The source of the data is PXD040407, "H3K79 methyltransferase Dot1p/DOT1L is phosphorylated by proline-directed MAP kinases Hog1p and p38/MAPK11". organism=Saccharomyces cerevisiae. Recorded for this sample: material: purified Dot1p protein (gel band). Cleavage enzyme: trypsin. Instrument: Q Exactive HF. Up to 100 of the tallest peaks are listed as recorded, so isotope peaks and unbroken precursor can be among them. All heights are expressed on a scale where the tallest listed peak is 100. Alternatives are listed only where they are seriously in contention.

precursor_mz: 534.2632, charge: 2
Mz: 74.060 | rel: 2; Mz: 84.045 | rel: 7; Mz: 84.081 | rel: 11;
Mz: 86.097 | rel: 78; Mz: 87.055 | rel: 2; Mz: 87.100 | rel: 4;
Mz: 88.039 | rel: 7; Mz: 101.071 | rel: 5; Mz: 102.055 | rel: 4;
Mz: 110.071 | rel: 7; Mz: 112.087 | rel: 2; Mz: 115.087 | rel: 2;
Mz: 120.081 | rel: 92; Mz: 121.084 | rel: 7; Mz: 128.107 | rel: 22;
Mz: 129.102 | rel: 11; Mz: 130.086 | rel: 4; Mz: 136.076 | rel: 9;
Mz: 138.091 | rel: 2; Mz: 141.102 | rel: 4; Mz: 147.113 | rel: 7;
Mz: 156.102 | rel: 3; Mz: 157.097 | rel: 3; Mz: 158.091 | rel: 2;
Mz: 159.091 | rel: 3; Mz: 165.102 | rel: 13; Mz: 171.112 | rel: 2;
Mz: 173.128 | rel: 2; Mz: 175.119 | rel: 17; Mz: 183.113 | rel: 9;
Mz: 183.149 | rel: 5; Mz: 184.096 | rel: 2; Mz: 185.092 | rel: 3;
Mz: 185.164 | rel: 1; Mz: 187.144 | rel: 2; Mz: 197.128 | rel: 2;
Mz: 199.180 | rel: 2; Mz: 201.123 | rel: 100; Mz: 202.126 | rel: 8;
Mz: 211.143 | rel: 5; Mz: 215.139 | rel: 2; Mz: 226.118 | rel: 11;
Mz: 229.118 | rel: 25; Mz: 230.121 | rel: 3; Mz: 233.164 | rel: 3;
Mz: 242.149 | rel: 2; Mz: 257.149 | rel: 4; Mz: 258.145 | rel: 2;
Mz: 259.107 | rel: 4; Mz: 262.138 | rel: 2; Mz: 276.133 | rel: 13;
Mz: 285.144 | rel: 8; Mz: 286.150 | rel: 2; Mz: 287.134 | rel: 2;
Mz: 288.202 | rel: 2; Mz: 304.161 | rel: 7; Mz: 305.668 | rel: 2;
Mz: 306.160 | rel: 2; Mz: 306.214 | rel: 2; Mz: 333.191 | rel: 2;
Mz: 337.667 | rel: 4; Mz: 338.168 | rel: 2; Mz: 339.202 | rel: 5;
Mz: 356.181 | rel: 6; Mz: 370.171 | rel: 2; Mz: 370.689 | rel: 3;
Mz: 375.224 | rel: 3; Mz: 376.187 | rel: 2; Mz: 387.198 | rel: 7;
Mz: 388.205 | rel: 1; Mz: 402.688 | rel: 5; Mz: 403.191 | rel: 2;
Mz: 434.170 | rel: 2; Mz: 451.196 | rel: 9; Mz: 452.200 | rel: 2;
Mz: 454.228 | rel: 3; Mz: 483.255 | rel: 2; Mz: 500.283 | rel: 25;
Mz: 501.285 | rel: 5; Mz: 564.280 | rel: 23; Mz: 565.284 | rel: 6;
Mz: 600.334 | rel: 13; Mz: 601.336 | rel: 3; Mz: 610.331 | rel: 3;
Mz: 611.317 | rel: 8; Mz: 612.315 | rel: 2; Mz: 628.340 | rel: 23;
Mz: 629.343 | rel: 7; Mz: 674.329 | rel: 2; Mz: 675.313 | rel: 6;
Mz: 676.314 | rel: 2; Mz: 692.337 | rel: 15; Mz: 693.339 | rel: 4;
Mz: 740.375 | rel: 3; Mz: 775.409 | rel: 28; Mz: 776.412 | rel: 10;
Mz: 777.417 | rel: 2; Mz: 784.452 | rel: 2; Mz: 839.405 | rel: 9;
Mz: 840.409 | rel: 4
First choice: DLFQLM[Oxidation]ER (almost certain, 99%)
Modifications: oxidation on M6; Formula: C46H74N12O15S; Calculated monoisotopic mass: 1066.5117 Da; Intensity explained: 70%; Bonds covered: 6 of 7; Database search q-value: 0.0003; Source protein: Serine/threonine-protein kinase PTK2/STK2 (PTK2, P47116); Protein positions: 347-354; Organism: Saccharomyces cerevisiae; Measured neutral mass: 1066.512 Da; Residues the ladder does not order: D1-L2
Peak labels: 84.045 -> immonium E-H2O | 86.097 -> immonium L/I | 87.100 -> immonium L/I 13C | 88.039 -> a1 | 101.071 -> immonium Q | 102.055 -> immonium E | 112.087 -> immonium R-NH3 | 120.081 -> immonium F | 121.084 -> immonium F 13C | 158.091 -> y1-NH3 | 175.119 -> y1 | 201.123 -> a2 | 202.126 -> a2 13C | 229.118 -> b2 | 230.121 -> b2 13C | 242.149 -> int. QL | 276.133 -> int. FQ | 286.150 -> y2-H2O | 287.134 -> y2-NH3 | 304.161 -> y2 | 337.667 -> y5-H2O(2+) | 338.168 -> y5-H2O(2+) 13C | 376.187 -> b3 | 387.198 -> y3-CH4SO | 388.205 -> y3-CH4SO 13C | 434.170 -> y3-NH3 | 451.196 -> y3 | 452.200 -> y3 13C | 500.283 -> y4-CH4SO | 501.285 -> y4-CH4SO 13C | 564.280 -> y4 | 565.284 -> y4 13C | 628.340 -> y5-CH4SO | 629.343 -> y5-CH4SO 13C | 674.329 -> y5-H2O | 675.313 -> y5-NH3 | 676.314 -> y5-NH3 13C | 692.337 -> y5 | 693.339 -> y5 13C | 775.409 -> y6-CH4SO | 776.412 -> y6-CH4SO 13C | 777.417 -> y6-CH4SO 13C2 | 839.405 -> y6 | 840.409 -> y6 13C